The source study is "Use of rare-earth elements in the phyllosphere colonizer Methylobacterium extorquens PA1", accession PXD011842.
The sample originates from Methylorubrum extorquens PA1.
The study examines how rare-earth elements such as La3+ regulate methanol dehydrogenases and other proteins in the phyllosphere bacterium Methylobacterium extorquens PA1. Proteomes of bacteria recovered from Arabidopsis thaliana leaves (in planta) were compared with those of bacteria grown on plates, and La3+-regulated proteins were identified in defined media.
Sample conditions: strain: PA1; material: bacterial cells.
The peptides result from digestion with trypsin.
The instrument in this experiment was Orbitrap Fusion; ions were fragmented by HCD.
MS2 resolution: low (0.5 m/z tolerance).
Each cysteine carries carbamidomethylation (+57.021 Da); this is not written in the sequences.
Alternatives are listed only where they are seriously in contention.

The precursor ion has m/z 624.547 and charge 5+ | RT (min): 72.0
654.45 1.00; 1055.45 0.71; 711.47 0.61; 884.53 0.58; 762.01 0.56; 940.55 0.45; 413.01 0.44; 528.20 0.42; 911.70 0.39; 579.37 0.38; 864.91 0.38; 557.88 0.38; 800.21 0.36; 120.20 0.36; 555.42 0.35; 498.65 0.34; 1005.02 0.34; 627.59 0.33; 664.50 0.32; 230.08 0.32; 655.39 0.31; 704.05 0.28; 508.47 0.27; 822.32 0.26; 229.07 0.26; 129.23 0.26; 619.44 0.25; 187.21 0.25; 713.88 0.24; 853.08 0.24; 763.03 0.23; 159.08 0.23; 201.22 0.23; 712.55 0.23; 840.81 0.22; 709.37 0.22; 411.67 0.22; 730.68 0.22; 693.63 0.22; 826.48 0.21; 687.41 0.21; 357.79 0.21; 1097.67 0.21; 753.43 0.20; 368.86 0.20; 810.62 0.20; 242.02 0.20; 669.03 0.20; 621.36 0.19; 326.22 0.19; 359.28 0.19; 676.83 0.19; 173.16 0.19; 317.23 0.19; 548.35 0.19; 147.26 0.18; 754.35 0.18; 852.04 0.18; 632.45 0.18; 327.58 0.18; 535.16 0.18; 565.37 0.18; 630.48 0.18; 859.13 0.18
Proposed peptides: {"KISPEVVSAVTQIDEPSKLADTVGSHLAVK": 0.99}
Molecular formula: C137H232N36O46
Theoretical neutral mass: 3117.6921 Da
Explained intensity: 39%
Precursor neutral mass: 3117.699 Da
Order not fixed by the main ion series: K1-E5, S8-V10, I13-D14, P16-L19, A20-D21, G24-L27, A28-V29
Ions assigned: 654.45: y6 or b6; 1055.45: y20++; 711.47: y7; 762.01: y15++; 940.55: y18++; 911.70: y9; 555.42: b5; 1005.02: y19++; 627.59: y18+++; 704.05: y20+++; 508.47: y15+++; 129.23: y1-H2O; 712.55: y7 13C; 826.48: y16++; 1097.67: y11; 753.43: b7; 810.62: y8; 621.36: precursor-H2O^5; 317.23: y3; 147.26: y1